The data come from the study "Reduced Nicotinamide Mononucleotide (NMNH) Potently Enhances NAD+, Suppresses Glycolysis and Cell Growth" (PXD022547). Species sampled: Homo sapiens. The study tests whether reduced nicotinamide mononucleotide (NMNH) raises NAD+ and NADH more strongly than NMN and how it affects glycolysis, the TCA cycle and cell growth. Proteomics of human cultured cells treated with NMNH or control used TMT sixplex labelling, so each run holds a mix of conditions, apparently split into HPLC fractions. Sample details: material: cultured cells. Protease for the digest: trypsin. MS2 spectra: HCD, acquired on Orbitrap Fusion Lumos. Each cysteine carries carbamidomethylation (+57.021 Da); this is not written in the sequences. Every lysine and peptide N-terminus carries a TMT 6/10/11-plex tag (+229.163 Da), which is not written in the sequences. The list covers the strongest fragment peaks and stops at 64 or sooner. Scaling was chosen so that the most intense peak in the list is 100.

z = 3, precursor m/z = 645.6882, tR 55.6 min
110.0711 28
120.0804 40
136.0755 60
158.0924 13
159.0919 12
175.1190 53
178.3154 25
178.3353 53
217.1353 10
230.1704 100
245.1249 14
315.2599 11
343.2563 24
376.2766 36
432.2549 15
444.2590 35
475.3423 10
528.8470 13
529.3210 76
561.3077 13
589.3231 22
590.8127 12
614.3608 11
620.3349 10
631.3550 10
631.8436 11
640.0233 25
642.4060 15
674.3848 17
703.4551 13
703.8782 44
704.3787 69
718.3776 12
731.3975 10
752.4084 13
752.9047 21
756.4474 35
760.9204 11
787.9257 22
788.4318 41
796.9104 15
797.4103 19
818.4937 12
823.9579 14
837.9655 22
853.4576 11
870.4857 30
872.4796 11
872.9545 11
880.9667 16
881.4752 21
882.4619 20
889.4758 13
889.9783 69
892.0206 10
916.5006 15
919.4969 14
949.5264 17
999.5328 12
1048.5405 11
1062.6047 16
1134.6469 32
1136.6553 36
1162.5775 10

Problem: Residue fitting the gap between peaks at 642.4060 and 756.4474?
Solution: Subtraction gives 114.0414, which matches the residue mass of asparagine (N) (114.0429).

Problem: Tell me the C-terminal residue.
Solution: Arginine, written R.

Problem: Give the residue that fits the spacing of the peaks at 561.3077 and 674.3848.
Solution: Difference 113.0771, in line with leucine or isoleucine (L/I) (residue mass 113.0841).

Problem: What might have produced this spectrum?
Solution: LADINYEGRLEAVSR (prob. 99%)

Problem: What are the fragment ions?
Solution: immonium Y at 136.0755, y1-NH3 at 158.0924, y1 at 175.1190, tag ion at 230.1704, y2-NH3 at 245.1249, a1 at 315.2599, b1 at 343.2563, y4 at 432.2549, y8++ at 444.2590, b3 at 529.3210, y5 at 561.3077, prec-NH3+++ at 640.0233, b4 at 642.4060, y6 at 674.3848, y12++ at 703.8782, y12++ isotope at 704.3787, b11++ at 752.4084, b11++ isotope at 752.9047, b5 at 756.4474, b12++ at 787.9257, b12++ isotope at 788.4318, y14++ at 796.9104, y14++ isotope at 797.4103, y8-NH3 at 870.4857, b14++ at 880.9667, b14++ isotope at 881.4752, y9-NH3 at 999.5328, y10-NH3 at 1162.5775